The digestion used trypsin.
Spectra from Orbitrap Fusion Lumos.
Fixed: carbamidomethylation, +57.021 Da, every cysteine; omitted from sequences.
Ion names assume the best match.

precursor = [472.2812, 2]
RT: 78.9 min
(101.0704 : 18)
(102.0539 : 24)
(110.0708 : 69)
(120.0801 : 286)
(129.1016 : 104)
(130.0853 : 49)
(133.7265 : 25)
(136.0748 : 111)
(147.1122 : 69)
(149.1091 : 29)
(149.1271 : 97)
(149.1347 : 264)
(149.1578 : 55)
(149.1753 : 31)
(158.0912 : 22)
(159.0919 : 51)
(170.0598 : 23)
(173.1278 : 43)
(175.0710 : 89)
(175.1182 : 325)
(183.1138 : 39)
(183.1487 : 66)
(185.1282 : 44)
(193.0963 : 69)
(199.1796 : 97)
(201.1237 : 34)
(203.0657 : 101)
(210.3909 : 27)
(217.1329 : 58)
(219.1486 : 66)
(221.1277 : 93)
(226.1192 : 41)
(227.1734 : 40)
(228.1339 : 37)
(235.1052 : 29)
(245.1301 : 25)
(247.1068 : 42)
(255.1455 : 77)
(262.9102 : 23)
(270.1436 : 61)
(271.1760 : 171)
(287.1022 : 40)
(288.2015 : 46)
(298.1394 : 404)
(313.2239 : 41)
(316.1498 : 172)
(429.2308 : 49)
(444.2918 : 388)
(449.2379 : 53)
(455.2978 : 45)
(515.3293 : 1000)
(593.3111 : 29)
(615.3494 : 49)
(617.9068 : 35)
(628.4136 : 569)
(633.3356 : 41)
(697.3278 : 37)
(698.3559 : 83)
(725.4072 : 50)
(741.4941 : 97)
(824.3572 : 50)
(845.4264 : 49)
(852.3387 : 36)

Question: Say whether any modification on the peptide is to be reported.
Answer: No.

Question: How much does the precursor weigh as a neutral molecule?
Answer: 942.548 Da. Working: subtract the proton mass 1.00728 from the m/z, then multiply by 2.

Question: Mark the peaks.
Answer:
  175.1182 y1 +R
  288.2015 y2 +I
  444.2918 y4 +GV
  515.3293 y5 +A
  628.4136 y6 +I
  741.4941 y7 +L
  203.0657 b2 +DS
  316.1498 b3 +L
  429.2308 b4 +I
  158.0912 y1-NH3
  271.1760 y2-NH3
  298.1394 b3-H2O
  175.0710 a2
  173.1278 internal-SL-CO
  183.1138 internal-SL-H2O
  185.1282 internal-IA
  199.1796 internal-LI-CO
  201.1237 internal-SL
  227.1734 internal-LI
  228.1339 internal-AGV

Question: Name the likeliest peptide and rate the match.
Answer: DSLIAGVIR, near certain

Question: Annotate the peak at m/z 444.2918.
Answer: m/z 444.2918, ion y4, the last 4 residues (GVIR), charge 1+.

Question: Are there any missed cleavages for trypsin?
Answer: No site was missed.

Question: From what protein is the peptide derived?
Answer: TBC1 domain family member 17 (TBC1D17, Q9HA65), residues 28 to 36.

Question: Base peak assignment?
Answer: m/z 515.3293 is assigned as y5, that is, the last 5 residues (AGVIR), charge 1+.